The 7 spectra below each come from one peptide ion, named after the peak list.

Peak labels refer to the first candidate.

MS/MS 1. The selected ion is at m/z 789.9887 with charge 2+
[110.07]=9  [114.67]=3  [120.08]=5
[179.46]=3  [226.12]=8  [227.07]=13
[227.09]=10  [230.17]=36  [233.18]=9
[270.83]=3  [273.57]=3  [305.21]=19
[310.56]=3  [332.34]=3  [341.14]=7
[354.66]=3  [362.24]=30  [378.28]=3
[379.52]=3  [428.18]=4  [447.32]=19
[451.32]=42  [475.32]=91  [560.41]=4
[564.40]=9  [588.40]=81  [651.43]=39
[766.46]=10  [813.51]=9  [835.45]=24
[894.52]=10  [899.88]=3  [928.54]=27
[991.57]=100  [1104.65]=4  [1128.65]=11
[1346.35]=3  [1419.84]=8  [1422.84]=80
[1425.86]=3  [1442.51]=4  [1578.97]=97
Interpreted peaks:
y6 991.57
precursor 1578.97
b2 475.32
b3 588.40
y1 451.32
y3 651.43
b1 362.24
b6 928.54
a2 447.32
intact tag 305.21
b8 1128.65
y4 766.46
y5 894.52
b5 813.51
y2 564.40
int. PQ 226.12
int. PQD 341.14
y7 1104.65
a3 560.41
int. PQDS 428.18
Best candidate: [TMTpro]-GILPQDSLK[TMTpro]
ID confidence: 0.99
Mods: a TMTpro tag on the N-terminus and a TMTpro tag on K9
Chemical formula: C59[13C]14H125N13[15N]4O20

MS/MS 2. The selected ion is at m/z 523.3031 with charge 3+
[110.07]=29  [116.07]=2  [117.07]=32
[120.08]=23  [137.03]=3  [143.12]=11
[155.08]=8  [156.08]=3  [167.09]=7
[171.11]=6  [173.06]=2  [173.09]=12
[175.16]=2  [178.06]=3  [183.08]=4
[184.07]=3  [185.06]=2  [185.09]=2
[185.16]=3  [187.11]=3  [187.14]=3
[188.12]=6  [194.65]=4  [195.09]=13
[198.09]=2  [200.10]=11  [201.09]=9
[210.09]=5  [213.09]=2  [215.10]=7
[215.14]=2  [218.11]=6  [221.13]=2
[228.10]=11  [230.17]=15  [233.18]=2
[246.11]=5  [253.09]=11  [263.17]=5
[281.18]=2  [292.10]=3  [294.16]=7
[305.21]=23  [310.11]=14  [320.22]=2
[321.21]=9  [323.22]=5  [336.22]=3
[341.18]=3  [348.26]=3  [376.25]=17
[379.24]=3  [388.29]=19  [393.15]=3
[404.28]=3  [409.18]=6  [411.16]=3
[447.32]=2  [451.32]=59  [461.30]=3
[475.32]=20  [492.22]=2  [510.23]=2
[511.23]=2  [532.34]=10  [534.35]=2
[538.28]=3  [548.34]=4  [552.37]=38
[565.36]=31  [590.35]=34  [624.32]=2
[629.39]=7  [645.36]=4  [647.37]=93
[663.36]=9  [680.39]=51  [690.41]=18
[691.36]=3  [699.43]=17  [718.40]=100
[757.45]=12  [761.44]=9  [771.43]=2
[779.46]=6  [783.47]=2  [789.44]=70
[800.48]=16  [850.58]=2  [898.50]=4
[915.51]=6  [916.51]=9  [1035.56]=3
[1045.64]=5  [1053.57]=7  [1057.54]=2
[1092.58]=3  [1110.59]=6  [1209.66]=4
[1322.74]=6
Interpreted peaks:
b5 718.40
b4 647.37
b6 789.44
y1 451.32
y3 680.39
b3 590.35
y2 565.36
intact tag 305.21
b2 475.32
a5 690.41
b1 376.25
int. GAA 200.10
int. AV-CO 143.12
y3-NH3 663.36
y4-H2O 761.44
int. VD 215.10
y4 779.46
int. AV 171.11
y2-NH3 548.34
a1 348.26
int. VD-CO 187.11
b6-H2O 771.43
a2 447.32
int. DG 173.06
Best candidate: [TMTpro]-AVDGAAVDNK[TMTpro]
ID confidence: 0.99
Mods: a TMTpro tag on the N-terminus and a TMTpro tag on K10
Chemical formula: C55[13C]14H116N14[15N]4O22

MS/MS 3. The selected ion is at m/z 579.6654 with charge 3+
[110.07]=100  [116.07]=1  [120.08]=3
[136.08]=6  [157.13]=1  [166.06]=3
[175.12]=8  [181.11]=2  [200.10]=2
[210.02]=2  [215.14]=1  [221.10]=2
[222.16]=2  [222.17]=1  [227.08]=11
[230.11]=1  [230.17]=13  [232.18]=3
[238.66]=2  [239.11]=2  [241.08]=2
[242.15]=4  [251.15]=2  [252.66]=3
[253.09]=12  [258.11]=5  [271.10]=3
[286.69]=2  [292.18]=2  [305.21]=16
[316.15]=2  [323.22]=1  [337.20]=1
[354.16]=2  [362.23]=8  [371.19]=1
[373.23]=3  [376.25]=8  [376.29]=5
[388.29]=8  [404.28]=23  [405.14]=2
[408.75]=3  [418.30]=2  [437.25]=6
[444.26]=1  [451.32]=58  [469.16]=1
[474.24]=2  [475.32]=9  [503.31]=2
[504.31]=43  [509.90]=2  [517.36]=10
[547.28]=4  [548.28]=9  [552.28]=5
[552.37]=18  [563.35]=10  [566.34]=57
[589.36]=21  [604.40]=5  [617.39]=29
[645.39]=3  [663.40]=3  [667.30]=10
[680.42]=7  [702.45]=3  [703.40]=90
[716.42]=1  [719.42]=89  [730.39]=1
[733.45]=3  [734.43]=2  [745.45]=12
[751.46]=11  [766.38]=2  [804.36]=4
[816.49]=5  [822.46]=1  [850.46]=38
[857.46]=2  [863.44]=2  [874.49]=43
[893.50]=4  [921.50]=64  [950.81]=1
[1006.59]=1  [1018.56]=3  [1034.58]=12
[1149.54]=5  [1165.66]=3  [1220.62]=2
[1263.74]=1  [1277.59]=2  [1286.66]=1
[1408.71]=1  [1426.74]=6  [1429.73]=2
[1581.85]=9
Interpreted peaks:
imm H 110.07
y3 703.40
b4 719.42
b6 921.50
y1 451.32
y2 566.34
b5 850.46
b1 404.28
intact tag 305.21
b7 1034.58
int. HD 253.09
b2 517.36
y4 816.49
a1 376.29
b3 604.40
a6 893.50
y6 1018.56
y4 2+ 408.75
int. LSD 316.15
y8 1220.62
int. IH 251.15
int. SDMA 405.14
a5 822.46
y5 2+ 444.26
a7 1006.59
b9 1286.66
Best candidate: [TMTpro]-VLSDMAIHDK[TMTpro]
ID confidence: 0.99
Mods: a TMTpro tag on the N-terminus and a TMTpro tag on K10
Chemical formula: C64[13C]14H131N15[15N]4O22S

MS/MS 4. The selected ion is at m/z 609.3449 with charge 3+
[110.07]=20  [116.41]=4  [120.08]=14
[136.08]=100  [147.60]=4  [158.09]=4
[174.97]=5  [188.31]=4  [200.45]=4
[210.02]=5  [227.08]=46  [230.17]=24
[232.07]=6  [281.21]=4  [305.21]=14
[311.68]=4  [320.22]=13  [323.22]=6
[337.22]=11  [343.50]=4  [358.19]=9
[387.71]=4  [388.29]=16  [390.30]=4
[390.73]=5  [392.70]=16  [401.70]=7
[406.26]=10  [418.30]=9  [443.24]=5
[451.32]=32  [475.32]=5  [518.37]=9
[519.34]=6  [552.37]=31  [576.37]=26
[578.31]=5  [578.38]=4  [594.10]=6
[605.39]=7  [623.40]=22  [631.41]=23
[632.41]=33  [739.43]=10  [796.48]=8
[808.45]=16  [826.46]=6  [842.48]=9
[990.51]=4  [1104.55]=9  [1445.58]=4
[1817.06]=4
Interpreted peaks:
imm Y 136.08
y1 451.32
y2 552.37
b3 576.37
y3 623.40
b5-H2O 808.45
intact tag 305.21
b1 406.26
b4 739.43
b7 1104.55
y3-H2O 605.39
b5 826.46
b2 519.34
Best candidate: [TMTpro]-TIGYSYDVATK[TMTpro]
ID confidence: 0.99
Mods: a TMTpro tag on the N-terminus and a TMTpro tag on K11
Chemical formula: C71[13C]14H134N14[15N]4O25

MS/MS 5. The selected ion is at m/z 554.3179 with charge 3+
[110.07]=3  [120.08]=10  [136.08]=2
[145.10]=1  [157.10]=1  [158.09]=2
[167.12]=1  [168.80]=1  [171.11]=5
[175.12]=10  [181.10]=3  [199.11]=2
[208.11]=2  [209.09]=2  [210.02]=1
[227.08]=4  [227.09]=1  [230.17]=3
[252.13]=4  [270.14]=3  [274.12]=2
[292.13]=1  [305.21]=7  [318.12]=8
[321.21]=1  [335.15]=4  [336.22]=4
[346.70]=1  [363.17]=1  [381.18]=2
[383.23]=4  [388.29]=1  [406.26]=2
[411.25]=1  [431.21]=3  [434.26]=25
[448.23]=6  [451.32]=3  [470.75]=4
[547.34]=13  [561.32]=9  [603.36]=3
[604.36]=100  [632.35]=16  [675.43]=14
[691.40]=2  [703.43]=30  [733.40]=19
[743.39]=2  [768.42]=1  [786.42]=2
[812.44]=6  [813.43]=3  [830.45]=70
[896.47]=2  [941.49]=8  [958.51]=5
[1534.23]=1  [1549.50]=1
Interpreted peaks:
b3 604.36
y7 830.45
b4 703.43
b1 434.26
y6 733.40
y5 632.35
a4 675.43
b2 547.34
y1 175.12
y4 561.32
y2-NH3 318.12
y8-NH3 941.49
intact tag 305.21
y3 448.23
y7-H2O 812.44
int. IG 171.11
y8 958.51
int. PTAL 383.23
y8-H2O 2+ 470.75
int. PTA-H2O 252.13
y2 335.15
int. PTA 270.14
y3-NH3 431.21
int. PT-H2O 181.10
int. PT 199.11
int. LC[Carbamidomethyl] 274.12
a1 406.26
y1-NH3 158.09
int. GV 157.10
Best candidate: [TMTpro]-EIGVQPTALLC[Carbamidomethyl]R
ID confidence: 0.99
Mods: a TMTpro tag on the N-terminus and carbamidomethylation on C11
Chemical formula: C66[13C]7H126N18[15N]2O21S

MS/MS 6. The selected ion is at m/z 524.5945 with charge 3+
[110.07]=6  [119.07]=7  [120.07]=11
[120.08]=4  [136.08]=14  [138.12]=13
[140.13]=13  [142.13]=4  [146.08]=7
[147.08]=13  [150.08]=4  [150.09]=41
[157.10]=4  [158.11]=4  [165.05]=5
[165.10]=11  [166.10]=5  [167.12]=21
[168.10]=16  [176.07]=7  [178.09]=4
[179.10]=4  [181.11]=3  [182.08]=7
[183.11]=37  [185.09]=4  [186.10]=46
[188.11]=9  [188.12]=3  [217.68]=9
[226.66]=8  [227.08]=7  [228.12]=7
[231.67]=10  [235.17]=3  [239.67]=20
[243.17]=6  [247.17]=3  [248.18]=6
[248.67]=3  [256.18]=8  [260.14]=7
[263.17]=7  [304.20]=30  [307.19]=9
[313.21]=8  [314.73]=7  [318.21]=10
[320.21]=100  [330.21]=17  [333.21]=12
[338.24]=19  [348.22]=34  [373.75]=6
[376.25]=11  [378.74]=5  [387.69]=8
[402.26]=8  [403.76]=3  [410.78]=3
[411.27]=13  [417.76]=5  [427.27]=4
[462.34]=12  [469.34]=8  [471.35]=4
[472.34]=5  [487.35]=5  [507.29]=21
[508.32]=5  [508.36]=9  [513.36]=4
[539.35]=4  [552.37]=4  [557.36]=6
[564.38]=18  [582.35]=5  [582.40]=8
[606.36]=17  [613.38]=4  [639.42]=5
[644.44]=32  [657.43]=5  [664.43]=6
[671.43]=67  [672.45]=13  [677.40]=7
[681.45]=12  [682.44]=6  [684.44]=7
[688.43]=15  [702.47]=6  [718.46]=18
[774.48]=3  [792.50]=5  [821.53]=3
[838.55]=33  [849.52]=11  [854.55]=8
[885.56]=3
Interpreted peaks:
b2 507.29
b3 606.36
imm Y 136.08
b1 376.25
b4 677.40
y1 182.08
Best candidate: [TMTpro]-AMVANDQATPSY
ID confidence: 0.90
Mods: a TMTpro tag on the N-terminus
Chemical formula: C61[13C]7H107N15[15N]2O23S

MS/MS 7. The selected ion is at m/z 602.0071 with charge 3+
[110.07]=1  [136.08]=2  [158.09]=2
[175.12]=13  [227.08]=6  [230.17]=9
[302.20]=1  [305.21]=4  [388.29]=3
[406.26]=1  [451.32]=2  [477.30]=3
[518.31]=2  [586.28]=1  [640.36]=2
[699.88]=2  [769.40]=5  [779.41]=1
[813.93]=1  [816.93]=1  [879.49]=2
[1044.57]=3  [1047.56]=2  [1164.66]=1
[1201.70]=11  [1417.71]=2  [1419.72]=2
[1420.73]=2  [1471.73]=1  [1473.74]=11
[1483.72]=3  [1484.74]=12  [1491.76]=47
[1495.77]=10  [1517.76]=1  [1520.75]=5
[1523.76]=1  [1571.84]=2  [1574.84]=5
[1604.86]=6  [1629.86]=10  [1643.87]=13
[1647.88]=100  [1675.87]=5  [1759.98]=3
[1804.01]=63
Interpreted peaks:
precursor 1804.01
y1 175.12
b5 1201.70
b4 769.40
intact tag 305.21
b2 477.30
y6 2+ 518.31
imm Y 136.08
b3 640.36
y1-NH3 158.09
y9 2+ 699.88
b1 406.26
y7 1164.66
y5-NH3 586.28
Best candidate: [TMTpro]-TAYEK[TMTpro]PTTER
ID confidence: 0.90
Mods: a TMTpro tag on the N-terminus and a TMTpro tag on K5
Chemical formula: C67[13C]14H132N16[15N]4O25

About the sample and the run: The peptides result from digestion with trypsin. The mass spectrometer was Orbitrap Exploris 480. These are deconvoluted peaks, so an ion of higher charge, the precursor included, can appear at its 1+ m/z.